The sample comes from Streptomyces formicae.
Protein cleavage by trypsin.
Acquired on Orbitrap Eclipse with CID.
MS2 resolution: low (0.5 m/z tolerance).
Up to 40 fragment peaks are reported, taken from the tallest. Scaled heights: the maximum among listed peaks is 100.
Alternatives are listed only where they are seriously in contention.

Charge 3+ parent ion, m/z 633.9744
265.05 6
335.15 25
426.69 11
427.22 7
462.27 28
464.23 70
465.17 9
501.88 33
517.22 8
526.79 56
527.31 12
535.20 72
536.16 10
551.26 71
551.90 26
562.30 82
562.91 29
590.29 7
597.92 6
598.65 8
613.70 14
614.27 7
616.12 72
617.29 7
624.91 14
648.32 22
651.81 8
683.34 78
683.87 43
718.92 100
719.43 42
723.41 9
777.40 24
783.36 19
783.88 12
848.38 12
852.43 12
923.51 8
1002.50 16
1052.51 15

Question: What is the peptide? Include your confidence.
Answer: (tmtpro)-AFAEEAEAELAEC(cam)R [secure, 99%]

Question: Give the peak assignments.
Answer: y2 = 335.15, b5²⁺ = 426.69, b6²⁺ = 462.27, y3 = 464.23, y3 isotope = 465.17, y4-H2O = 517.22, b7²⁺ = 526.79, y4 = 535.20, y4 isotope = 536.16, b8²⁺ = 562.30, y5 = 648.32, b10²⁺ = 683.34, b11²⁺ = 718.92, b4 = 723.41, y6 = 777.40, b12²⁺ = 783.36, y7 = 848.38, b5 = 852.43, b6 = 923.51, b7 = 1052.51

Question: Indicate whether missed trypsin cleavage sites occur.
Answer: There are none.